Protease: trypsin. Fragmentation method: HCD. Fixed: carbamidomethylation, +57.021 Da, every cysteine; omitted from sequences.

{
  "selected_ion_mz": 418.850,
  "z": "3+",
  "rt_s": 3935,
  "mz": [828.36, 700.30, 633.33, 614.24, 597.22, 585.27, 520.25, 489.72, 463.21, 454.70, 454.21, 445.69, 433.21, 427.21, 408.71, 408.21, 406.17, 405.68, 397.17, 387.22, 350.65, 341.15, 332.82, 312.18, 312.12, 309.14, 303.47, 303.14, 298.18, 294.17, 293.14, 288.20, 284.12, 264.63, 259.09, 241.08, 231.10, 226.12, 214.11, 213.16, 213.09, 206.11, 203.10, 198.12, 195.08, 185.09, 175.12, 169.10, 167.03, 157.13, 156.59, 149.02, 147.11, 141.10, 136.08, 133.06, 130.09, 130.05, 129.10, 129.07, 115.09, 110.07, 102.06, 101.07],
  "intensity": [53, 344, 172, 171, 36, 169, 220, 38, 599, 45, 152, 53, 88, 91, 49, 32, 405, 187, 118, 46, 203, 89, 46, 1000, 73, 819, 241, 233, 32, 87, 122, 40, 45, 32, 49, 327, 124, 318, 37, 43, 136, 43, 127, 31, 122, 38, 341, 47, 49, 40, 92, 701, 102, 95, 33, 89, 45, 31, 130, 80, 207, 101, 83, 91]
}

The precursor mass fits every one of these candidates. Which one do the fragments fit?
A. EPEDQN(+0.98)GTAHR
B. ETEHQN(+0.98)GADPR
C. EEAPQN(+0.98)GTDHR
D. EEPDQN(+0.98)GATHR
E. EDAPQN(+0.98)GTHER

Result: C, EEAPQN(+0.98)GTDHR.

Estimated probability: 0.99
Peak identities: 101.07 [Q immonium] | 102.06 [a1] | 110.07 [H immonium] | 141.10 [int(AP-CO)] | 156.59 [y2²⁺] | 169.10 [int(AP)] | 175.12 [y1] | 198.12 [int(PQ-CO)] | 214.11 [y3²⁺] | 226.12 [int(PQ)] | 231.10 [a2] | 241.08 [b2-H2O] | 259.09 [b2] | 264.63 [y4²⁺] | 293.14 [y5²⁺] | 294.17 [y2-H2O] | 309.14 [y8³⁺] | 312.12 [b3-H2O] | 312.18 [y2] | 332.82 [y9³⁺] | 341.15 [int(PQN(+0.98))] | 350.65 [y6²⁺] | 405.68 [y7-H2O²⁺] | 406.17 [y7-NH3²⁺] | 427.21 [y3] | 454.21 [y8-H2O²⁺] | 454.70 [y8-NH3²⁺] | 463.21 [y8²⁺] | 489.72 [y9-H2O²⁺] | 585.27 [y5] | 614.24 [int(PQN(+0.98)GTD)] | 700.30 [y6] | 828.36 [y7]